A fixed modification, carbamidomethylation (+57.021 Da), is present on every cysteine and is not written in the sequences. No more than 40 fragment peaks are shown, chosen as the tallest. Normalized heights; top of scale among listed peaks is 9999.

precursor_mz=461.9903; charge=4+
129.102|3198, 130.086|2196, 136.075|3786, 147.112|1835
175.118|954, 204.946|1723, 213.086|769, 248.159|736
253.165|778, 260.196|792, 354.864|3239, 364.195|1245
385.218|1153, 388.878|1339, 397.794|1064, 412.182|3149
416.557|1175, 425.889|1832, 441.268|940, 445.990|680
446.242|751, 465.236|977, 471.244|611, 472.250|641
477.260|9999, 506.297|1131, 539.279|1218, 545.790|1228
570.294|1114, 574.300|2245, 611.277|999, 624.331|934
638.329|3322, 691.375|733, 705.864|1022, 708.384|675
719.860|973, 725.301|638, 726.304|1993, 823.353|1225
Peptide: IRDSLRPDHGQYM(ox)IK
Estimated confidence: secure, 99%
Competing matches: none in contention
Calculated monoisotopic mass: 1843.9363 Da
Backbone bonds with an ion: 9 of 14
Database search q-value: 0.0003
Annotation: y1-H2O 129.102; y1-NH3 130.086; immonium Y 136.075; y1 147.112; internal PD 213.086; b2-NH3 253.165; y2 260.196; b9+++ 364.195; b3 385.218; b11+++ 425.889; precursor-CH4SO++++ 445.990; precursor-CH4SO++++ M+1 446.242; b4 472.250; b8++ 477.260; y4-CH4SO 506.297; b9++ 545.790; y4 570.294; b10++ 574.300; b11++ 638.329; y6-CH4SO 691.375; b12++ 719.860

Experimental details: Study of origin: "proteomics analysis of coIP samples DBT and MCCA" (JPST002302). The sample material stems from Mus musculus. Experimental condition: genotype: wild type; treatment: anti-DBT antibody pull-down. Protease used: trypsin. The mass spectrometer used was Q Exactive, with HCD as the fragmentation method.